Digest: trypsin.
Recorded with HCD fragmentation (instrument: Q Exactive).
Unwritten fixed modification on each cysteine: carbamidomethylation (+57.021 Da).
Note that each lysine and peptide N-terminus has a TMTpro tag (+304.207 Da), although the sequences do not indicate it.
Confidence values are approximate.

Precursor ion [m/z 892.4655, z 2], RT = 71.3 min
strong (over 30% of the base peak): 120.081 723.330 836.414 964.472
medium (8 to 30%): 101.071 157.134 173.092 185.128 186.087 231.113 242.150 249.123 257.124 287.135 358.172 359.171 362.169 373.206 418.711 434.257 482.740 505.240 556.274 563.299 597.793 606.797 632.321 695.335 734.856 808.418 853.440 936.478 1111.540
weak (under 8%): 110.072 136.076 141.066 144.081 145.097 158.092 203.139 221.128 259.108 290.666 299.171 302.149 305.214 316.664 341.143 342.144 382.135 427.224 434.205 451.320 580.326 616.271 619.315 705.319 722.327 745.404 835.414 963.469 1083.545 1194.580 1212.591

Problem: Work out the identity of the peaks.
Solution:
| m/z | ion |
|---|---|
| 203.139 | y2 +AL |
| 434.257 | b1 +E |
| 563.299 | b2 +E |
| 723.330 | b3 +C |
| 836.414 | b4 +L |
| 964.472 | b5 +Q |
| 1111.540 | b6 +F |
| 1212.591 | b7 +T |
| 185.128 | y2-18 |
| 705.319 | b3-18 |
| 1194.580 | b7-18 |
| 695.335 | a3 |
| 808.418 | a4 |
| 936.478 | a5 |
| 1083.545 | a6 |
| 145.097 | TA-28 internal |
| 158.092 | AN-28 internal |
| 173.092 | TA internal |
| 186.087 | AN internal |
| 221.128 | FT-28 internal |
| 231.113 | FT-18 internal |
| 242.150 | LQ internal |
| 249.123 | FT internal |
| 257.124 | ANA internal |
| 287.135 | TAN internal |
| 299.171 | NAL internal |
| 358.172 | TANA internal |
| 434.205 | FTAN internal |
| 101.071 | Q immonium |
| 120.081 | F immonium |
| 305.214 | intact tag |

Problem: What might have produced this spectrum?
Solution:
1. EECLQFTANALAL [0.99]